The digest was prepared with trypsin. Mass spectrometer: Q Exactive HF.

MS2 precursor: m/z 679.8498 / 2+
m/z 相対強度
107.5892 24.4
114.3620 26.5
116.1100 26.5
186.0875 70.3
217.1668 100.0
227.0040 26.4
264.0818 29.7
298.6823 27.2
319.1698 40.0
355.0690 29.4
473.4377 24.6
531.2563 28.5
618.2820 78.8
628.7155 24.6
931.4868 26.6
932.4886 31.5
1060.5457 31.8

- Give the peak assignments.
  y3+ (319.1698), y5+ (531.2563), y6+ (618.2820), y9+ (931.4868), y10+ (1060.5457), b2+ (186.0875), y9+ 13C (932.4886)

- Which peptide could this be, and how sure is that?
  {"GQIESLISPDGSR": "near certain"}

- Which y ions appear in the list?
  y3, y5, y6, y9 and y10.

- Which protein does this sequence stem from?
  Collagen alpha-1(III) chain (COL3A1, P02461), residues 1243 to 1255.